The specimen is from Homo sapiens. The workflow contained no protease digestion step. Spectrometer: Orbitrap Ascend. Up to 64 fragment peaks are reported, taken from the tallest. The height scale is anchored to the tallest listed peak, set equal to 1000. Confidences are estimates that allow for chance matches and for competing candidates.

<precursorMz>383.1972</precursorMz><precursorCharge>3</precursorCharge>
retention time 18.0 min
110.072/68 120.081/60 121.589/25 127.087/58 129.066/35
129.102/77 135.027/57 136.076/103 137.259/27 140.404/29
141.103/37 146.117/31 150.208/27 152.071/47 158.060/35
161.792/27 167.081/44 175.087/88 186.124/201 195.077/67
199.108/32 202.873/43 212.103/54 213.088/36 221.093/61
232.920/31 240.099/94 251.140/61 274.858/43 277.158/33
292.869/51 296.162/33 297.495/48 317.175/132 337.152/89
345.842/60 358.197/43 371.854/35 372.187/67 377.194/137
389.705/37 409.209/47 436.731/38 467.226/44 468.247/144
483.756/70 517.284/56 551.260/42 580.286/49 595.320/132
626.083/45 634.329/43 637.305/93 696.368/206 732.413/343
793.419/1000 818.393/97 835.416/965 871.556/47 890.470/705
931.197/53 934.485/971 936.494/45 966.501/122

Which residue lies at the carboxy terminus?
Residue: tyrosine (Y).

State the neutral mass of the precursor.
With 1.00728 as the proton mass, (m/z − 1.00728) × 3 = 1146.570 Da.

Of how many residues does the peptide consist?
A total of 9 residues.

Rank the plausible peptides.
QEPPTKREY
Est. probability: 0.99

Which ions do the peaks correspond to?
immonium Y = 136.076; b2-18 = 240.099; PPT internal = 296.162; y7^3+ = 297.495; b3-18 = 337.152; precursor-18^3+ = 377.194; y7-18^2+ = 436.731; y3 = 467.226; b8^2+ = 483.756; y4 = 595.320; y5 = 696.368; y6 = 793.419; y7 = 890.470; b8 = 966.501